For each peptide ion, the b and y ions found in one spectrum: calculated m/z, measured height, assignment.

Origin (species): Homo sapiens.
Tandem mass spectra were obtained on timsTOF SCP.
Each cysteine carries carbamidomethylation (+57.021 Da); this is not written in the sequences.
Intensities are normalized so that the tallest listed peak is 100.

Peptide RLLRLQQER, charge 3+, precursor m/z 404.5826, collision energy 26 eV
270.192 41 b2
304.162 32 y2
383.277 53 b3
390.764 76 b6 2+
432.220 45 y3
454.793 63 b7 2+
471.778 47 y7 2+
519.314 56 b8 2+
528.320 77 y8 2+
560.279 37 y4
652.462 48 b5
673.363 100 y5

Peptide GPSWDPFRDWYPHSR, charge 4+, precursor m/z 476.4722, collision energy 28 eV
242.114 4 b3
248.635 14 y4 2+
262.151 13 y2
330.167 13 y5 2+
399.210 32 y3
423.206 7 y6 2+
428.193 6 b4
480.720 9 y7 2+
496.263 76 y4
529.738 13 b9 2+
543.220 6 b5
558.770 14 y8 2+
622.778 7 b10 2+
632.305 21 y9 2+
640.273 8 b6
659.326 6 y5
680.831 100 y10 2+
738.344 43 y11 2+
752.836 5 b12 2+
821.365 7 b13 2+
831.384 12 y12 2+
845.405 18 y6
874.900 5 y13 2+
943.442 5 b8
960.432 7 y7
1058.469 6 b9
1244.548 5 b10

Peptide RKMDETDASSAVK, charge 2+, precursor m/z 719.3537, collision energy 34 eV
404.250 86 y4
491.282 97 y5
531.271 100 b4
562.320 83 y6
660.313 99 b5
876.388 71 b7
907.437 54 y9
1034.457 36 b9
1153.504 83 y11
1192.526 67 b11

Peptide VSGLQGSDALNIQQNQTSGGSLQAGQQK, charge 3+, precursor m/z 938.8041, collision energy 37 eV
275.171 51 y2
357.213 31 b4
403.230 44 y3
460.251 43 y4
485.272 36 b5
531.289 100 y5
542.293 21 b6
581.297 39 y12 2+
645.326 31 y13 2+
659.347 51 y6
702.347 51 y14 2+
744.352 23 b8
766.377 41 y15 2+
772.431 19 y7
815.389 75 b9
830.406 41 y16 2+
859.463 24 y8
886.948 32 y17 2+
916.485 12 y9
928.473 34 b10
943.969 37 y18 2+
973.506 24 y10
1000.511 40 y19 2+
1042.516 24 b11
1060.538 26 y11
1093.543 24 y21 2+
1155.600 21 b12
1161.586 34 y12
1283.659 23 b13
1286.141 20 y25 2+
1403.687 21 y14
1411.718 21 b14
1525.760 38 b15
1531.746 34 y15

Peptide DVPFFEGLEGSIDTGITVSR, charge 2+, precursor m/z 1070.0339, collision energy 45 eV
262.151 100 y2
361.219 54 y3
462.267 60 y4
575.351 21 y5
606.292 74 b5
632.373 87 y6
733.420 56 y7
735.335 61 b6
792.356 46 b7
848.447 93 y8
905.440 89 b8
961.531 29 y9
1034.483 41 b9
1048.563 67 y10
1105.585 34 y11
1234.627 44 y12
1291.620 44 b12
1347.711 43 y13